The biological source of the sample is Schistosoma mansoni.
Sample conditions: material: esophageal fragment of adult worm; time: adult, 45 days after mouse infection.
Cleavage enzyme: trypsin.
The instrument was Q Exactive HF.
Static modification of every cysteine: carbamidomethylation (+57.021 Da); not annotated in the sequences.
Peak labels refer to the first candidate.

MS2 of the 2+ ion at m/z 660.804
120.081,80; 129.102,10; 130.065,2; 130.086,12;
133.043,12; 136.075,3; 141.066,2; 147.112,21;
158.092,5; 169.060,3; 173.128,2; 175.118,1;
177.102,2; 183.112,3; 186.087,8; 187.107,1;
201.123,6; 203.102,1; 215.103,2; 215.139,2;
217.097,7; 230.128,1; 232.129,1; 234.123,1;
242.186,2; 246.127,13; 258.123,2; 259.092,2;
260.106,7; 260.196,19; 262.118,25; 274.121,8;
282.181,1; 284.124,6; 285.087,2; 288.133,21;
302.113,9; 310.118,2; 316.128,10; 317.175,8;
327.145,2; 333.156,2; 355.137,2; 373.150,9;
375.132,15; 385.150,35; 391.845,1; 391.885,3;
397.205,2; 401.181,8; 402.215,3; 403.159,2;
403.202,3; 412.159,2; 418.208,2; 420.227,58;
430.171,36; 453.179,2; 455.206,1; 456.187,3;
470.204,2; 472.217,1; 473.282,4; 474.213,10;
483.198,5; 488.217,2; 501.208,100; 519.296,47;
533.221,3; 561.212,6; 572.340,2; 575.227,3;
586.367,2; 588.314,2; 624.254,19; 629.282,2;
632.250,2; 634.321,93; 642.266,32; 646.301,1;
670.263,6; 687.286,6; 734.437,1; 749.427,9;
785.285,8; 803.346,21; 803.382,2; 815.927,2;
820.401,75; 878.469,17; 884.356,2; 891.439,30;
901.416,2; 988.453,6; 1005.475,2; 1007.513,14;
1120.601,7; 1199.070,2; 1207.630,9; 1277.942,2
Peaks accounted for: imm. F = 120.08; y1-H2O = 129.10; y1-NH3 = 130.09; imm. C(cam) = 133.04; a2 = 141.07; y1 = 147.11; NA-CO internal = 158.09; b2 = 169.06; NA internal = 186.09; DV-CO internal = 187.11; DV internal = 215.10; AW-CO internal = 230.13; FN-CO internal = 234.12; y2-H2O = 242.19; CL-CO internal = 246.13; AW internal = 258.12; VC internal = 260.11; y2 = 260.20; FN internal = 262.12; CL internal = 274.12; a3 = 288.13; WD internal = 302.11; b3 = 316.13; FNA internal = 333.16; AWD internal = 373.15; DVC internal = 375.13; WDV internal = 401.18; y3-H2O = 402.22; y3-NH3 = 403.20; b4-H2O = 412.16; y3 = 420.23; b4 = 430.17; AWDV internal = 472.22; b5-H2O = 483.20; DVCL internal = 488.22; b5 = 501.21; y4 = 519.30; WDVC internal = 561.21; y5 = 634.32; b6-NH3 = 670.26; b6 = 687.29; b7-NH3 = 785.29; y6 = 820.40; b8-NH3 = 884.36; y7 = 891.44; y8-NH3 = 988.45; y8 = 1005.48
Best candidate: (pyro)-QGFNAWDVCLK 99%
Calculated mass: 1319.5969 Da; Bonds covered: 9 of 10; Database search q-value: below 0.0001; Order not fixed by the main ion series: Q1-G2